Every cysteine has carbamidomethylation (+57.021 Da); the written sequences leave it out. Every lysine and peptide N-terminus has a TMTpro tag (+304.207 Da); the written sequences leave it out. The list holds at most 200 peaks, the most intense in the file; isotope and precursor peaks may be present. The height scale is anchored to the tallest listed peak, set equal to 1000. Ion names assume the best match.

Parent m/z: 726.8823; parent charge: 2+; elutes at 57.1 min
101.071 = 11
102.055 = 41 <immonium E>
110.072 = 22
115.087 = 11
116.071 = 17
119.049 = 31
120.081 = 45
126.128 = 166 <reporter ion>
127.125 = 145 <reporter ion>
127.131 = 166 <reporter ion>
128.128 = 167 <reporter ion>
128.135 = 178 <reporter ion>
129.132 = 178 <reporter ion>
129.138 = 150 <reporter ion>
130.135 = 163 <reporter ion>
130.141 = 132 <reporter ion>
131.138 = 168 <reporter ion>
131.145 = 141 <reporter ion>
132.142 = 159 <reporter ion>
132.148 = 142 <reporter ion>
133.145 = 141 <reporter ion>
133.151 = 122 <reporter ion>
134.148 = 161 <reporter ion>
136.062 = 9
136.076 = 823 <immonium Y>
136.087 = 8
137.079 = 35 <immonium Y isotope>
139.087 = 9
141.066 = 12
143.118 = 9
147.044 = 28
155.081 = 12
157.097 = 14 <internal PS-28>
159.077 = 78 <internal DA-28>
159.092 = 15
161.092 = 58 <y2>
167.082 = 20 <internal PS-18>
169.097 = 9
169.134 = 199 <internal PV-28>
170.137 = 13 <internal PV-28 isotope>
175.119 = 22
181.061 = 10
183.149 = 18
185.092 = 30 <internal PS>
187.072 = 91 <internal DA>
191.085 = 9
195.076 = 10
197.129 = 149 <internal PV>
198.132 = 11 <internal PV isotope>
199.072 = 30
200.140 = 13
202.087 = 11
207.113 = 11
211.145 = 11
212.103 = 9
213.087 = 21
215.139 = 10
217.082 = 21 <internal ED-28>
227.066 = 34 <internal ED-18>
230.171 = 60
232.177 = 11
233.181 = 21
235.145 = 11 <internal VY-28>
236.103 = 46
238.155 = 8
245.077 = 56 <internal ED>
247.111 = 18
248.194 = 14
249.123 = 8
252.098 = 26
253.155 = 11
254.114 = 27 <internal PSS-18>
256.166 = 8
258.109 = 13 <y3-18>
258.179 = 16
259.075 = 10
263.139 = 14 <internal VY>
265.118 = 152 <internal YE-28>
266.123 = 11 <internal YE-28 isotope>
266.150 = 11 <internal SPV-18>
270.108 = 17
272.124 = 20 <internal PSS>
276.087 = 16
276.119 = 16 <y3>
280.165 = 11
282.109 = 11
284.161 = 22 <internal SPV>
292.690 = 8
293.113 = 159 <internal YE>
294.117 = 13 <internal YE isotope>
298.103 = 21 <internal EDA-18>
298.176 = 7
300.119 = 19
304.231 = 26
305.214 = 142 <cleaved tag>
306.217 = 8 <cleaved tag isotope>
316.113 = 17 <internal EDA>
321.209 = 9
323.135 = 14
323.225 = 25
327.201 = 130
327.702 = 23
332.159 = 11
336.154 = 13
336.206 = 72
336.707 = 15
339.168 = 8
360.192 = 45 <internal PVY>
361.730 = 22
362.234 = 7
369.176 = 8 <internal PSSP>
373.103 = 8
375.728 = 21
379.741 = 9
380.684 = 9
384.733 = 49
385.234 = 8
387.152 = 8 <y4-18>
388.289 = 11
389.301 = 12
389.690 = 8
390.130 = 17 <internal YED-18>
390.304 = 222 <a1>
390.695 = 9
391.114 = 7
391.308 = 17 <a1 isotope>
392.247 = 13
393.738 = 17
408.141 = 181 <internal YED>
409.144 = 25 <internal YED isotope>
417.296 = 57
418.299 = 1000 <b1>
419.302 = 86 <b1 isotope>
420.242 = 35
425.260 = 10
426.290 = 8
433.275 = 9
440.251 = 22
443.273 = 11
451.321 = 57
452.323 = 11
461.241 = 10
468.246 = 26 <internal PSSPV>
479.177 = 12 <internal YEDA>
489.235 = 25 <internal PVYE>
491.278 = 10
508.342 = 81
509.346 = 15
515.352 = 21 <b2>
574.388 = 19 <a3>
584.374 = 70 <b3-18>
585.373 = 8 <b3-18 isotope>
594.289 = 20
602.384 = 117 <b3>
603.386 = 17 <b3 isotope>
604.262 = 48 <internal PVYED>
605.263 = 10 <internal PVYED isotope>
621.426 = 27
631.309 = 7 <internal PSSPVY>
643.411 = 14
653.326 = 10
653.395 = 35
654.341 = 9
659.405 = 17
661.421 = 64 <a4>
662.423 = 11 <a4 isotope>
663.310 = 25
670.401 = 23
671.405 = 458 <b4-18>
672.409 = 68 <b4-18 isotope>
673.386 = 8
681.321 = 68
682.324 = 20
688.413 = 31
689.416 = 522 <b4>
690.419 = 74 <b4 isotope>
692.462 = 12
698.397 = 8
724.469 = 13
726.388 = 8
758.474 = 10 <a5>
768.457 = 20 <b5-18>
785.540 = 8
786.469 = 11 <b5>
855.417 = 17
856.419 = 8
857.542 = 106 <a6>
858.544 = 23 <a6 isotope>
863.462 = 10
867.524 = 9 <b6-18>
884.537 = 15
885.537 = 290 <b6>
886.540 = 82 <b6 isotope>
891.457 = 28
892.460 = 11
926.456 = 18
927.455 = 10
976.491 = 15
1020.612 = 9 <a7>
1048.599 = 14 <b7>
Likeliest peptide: LPSSPVYEDAA [99%]
Elemental formula: C59[13C]7H102N12[15N]2O22
Calculated monoisotopic mass: 1451.7469 Da
Backbone bonds with an ion: 9 of 10
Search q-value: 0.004
From protein: Src substrate cortactin (CTTN, Q14247)
Peptide ends: one end was not made by the enzyme

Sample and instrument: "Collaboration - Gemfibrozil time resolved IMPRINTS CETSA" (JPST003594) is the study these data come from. The biological material was derived from Homo sapiens. Protease: trypsin. Tandem mass spectra were obtained on Q Exactive by means of HCD fragmentation.